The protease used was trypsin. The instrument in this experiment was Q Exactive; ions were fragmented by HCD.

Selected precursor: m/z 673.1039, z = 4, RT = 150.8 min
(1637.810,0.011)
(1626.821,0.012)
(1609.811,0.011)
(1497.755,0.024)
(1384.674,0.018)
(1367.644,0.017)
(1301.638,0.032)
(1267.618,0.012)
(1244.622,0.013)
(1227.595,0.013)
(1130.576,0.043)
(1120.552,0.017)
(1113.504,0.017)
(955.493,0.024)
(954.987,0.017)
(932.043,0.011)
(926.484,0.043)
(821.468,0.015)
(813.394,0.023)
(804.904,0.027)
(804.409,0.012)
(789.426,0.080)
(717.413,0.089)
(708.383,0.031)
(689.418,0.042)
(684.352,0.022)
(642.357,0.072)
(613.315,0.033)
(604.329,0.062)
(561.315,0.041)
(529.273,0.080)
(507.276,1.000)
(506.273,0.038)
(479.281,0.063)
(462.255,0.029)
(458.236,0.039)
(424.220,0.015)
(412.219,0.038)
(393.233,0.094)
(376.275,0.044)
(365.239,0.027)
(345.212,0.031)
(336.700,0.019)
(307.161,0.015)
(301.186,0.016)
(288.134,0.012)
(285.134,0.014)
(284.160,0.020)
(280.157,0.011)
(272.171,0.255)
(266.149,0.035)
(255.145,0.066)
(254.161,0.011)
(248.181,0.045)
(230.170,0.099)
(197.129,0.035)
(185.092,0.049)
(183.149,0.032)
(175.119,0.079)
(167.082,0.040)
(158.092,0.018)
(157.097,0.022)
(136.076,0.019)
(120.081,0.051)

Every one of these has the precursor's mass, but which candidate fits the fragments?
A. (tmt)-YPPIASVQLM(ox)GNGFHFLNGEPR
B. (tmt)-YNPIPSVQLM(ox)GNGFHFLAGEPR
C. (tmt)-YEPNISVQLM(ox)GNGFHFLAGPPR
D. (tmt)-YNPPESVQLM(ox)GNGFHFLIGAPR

(tmt)-YNPIPSVQLM(ox)GNGFHFLAGEPR, candidate B. b and y ions matched in the spectrum: 4 for A, 14 for B, 3 for C and 5 for D.

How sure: 90%
Assignments: y1 = 175.12, y2 = 272.17, y4 = 458.24, y5 = 529.27, y6 = 642.36, y7 = 789.43, y8 = 926.48, y10 = 1130.58, y11 = 1244.62, y12 = 1301.64, b1 = 393.23, b2 = 507.28, b3 = 604.33, b4 = 717.41, y1-NH3 = 158.09, y2-H2O = 254.16, y2-NH3 = 255.15, y11-NH3 = 1227.60, y13-CH4SO = 1384.67, y14-CH4SO = 1497.76, a1 = 365.24, a2 = 479.28, a4 = 689.42, internal PS-CO = 157.10, internal PS-H2O = 167.08, internal PS = 185.09, internal PSV-H2O = 266.15, internal PSV = 284.16, internal FH = 285.13, internal PSVQ = 412.22, imm(F) = 120.08, imm(Y) = 136.08, whole tag = 230.17